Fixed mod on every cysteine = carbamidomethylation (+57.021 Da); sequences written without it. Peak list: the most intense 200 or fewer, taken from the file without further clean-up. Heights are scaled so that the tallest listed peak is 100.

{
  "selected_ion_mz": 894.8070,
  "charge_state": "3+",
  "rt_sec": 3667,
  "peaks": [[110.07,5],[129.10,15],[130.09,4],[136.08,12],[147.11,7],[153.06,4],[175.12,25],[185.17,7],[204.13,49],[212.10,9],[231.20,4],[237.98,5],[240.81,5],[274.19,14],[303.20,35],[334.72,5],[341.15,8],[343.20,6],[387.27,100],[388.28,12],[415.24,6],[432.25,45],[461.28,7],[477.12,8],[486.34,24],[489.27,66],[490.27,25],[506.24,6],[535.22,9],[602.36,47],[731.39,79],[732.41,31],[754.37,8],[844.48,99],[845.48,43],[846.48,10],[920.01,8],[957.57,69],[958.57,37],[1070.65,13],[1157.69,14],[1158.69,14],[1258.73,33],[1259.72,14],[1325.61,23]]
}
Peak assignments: 844.48 (y8), 731.39 (y7), 957.57 (y9), 489.27 (y5), 204.13 (y2), 602.36 (y6), 432.25 (y4), 845.48 (y8 13C), 958.57 (y9 13C), 303.20 (y3), 1258.73 (y12), 490.27 (y5 13C), 1325.61 (b12), 129.10 (y1-H2O), 1157.69 (y11), 1158.69 (y11 13C), 1070.65 (y10), 136.08 (Y immonium), 846.48 (y8 13C2), 212.10 (b2), 754.37 (b14-H2O++), 341.15 (b3), 147.11 (y1), 343.20 (internal TAAV), 506.24 (b8++), 110.07 (H immonium), 130.09 (y1-NH3)
Peptide call: PNEQELYHATAAVTSLLLEIGEVGK [secure]
PTMs: none | Precursor mass error: +3.0 ppm | Taxon: Homo sapiens

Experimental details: The sample derives from Homo sapiens. Precursor fragmentation: HCD.